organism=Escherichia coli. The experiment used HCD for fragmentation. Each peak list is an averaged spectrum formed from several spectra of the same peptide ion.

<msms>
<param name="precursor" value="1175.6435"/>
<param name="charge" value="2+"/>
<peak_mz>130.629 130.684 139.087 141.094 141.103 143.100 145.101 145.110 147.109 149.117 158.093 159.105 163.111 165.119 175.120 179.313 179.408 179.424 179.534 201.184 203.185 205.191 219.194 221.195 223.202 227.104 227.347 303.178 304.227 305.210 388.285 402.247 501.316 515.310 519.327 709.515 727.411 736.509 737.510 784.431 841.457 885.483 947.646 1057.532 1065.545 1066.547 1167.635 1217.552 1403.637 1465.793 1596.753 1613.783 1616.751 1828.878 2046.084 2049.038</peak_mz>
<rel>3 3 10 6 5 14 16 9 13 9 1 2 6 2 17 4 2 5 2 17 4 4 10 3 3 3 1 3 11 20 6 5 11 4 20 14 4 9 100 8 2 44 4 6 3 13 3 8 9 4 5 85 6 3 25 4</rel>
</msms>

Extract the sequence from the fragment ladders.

The precursor sits at m/z 1175.6435 with charge 2+, so the neutral mass is 2349.272 Da.

The y-ion series, read from the C-terminus, with a start of 19.018 (water plus a proton):
y1 175.120: +156.102 = R
y2 303.178: +128.058 = Q
y3 402.247: +99.069 = V
y4 501.316: +99.069 = V
y6 727.411: +226.095 = a gap that could be E + P
y7 784.431: +57.020 = G
y8 885.483: +101.052 = T
y10 1057.532: +172.049 = a gap that could be D + G
y(n) 1217.552: +160.020 = a gap that could be C + G
y(n) 1403.637: +186.085 = W
y(n) 1613.783: +210.146 = a gap that could be L/I + P
MH+ - last y ion: 736.50 = K(+304.21) with the terminal +304.21

b ions, from the N-terminus, starting at a proton (1.007):
b1 737.510: +736.503 = K(+304.21) with the terminal +304.21
b3 947.646: +210.136 = a gap that could be L/I + P
b(n) 1465.793: +518.147 = a gap of unknown composition

Together the steps give (+304.21)-K(+304.21)<210.136>W<160.020><172.049>TG<226.095>VVQR, with each open stretch written as its mass.

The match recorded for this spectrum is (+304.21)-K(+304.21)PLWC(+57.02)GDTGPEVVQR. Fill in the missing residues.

210.136: PL, 210.137 by calculation
160.020: C(+57.02), 160.031 by calculation
172.049: GD, 172.048 by calculation
226.095: PE, 226.095 by calculation
The peptide's calculated mass is 2349.272 Da.

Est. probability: 0.99
Explained peaks:
  158.093 y1-NH3
  175.120 y1
  227.104 internal-PE
  303.178 y2
  305.210 intact tag
  402.247 y3
  501.316 y4
  709.515 a1
  727.411 y6
  737.510 b1
  784.431 y7
  885.483 y8
  947.646 b3
  1057.532 y10
  1217.552 y11
  1403.637 y12
  1465.793 b7
  1596.753 y14-NH3
  1613.783 y14